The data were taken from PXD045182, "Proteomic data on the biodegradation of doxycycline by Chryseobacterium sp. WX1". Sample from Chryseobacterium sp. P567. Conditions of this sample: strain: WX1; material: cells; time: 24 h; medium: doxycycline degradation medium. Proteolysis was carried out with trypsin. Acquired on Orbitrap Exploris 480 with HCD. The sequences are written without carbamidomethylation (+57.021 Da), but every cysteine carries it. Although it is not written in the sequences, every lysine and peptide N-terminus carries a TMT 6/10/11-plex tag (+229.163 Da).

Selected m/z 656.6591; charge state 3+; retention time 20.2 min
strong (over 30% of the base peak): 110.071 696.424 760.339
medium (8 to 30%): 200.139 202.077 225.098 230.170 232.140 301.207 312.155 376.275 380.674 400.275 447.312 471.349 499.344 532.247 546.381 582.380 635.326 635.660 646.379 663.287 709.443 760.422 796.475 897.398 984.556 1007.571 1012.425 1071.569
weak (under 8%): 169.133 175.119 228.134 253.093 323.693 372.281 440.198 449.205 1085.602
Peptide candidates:
#1 AVVM(+15.99)NPVDHPMGGGEGR [99%]
Mods: oxidation on M4
Elemental formula: C79[13C]4H135N24[15N]O26S2
Calculated monoisotopic mass: 1966.9556 Da
Intensity explained: 82%
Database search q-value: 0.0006
Order taken from the database: P6-V7, G12-E15
Annotation:
110.071 → Imm-H
175.119 → y1
225.098 → DH-28 internal
230.170 → whole tag
232.140 → y2
253.093 → DH internal
301.207 → b1
312.155 → PVD internal
372.281 → a2
380.674 → y8^2+
400.275 → b2
440.198 → y9-18^2+
449.205 → y9^2+
471.349 → a3
499.344 → b3
532.247 → y6
582.380 → b4-64
635.326 → p-64^3+
635.660 → p-64^3+ iso1
646.379 → b4
663.287 → y7
696.424 → b5-64
760.339 → y8
760.422 → b5
897.398 → y9
1007.571 → b8-64
1012.425 → y10
1071.569 → b8